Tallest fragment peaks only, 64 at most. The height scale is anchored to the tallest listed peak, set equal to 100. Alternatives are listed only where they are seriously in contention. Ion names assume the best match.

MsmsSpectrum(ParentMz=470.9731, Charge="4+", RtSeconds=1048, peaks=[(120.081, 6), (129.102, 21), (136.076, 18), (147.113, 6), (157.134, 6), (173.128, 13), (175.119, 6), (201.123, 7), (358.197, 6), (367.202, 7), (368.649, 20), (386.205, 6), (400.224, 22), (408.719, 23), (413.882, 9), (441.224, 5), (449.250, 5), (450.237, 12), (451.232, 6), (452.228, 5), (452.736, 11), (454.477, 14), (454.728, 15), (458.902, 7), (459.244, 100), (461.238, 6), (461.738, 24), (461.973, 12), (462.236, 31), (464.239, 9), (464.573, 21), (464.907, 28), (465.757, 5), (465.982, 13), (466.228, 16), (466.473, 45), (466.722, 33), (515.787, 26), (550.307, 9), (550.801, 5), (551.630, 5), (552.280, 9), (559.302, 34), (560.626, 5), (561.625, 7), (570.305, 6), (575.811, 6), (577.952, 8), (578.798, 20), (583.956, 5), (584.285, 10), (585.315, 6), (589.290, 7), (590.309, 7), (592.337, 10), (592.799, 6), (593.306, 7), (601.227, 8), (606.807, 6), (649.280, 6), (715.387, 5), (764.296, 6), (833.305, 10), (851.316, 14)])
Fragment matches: y1 at 175.119, y6 at 715.387, y6++ at 358.197, y7++ at 408.719, y8++ at 459.244, y9++ at 515.787, y10++ at 559.302, y16+++ at 583.956, b6 at 601.227, b7 at 764.296, b8 at 851.316, y8-H2O++ at 450.237, y10-H2O++ at 550.307, b8-H2O at 833.305, p-H2O++++ at 466.473, p-NH3++++ at 466.722, internal-SL-CO at 173.128, internal-SL at 201.123, immonium Y at 136.076
Candidate: MMHGGSYSLTTSSTHKR
Match probability: 0.99
Alternative assignments: -
Calculated mass: 1879.8669 Da
Backbone bonds with an ion: 8 of 16
Measured neutral mass: 1879.863 Da
Order taken from the database: M2-S6, S12-K16

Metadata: Resource study generating reference LC-MS/MS spectra for synthetic tryptic peptides covering nearly all canonical human gene products. Peptide pools are measured with different fragmentation schemes; there are no biological conditions. Recorded for this sample: run type: standard. Peptide fragmentation: HCD. Source: synthetic peptides.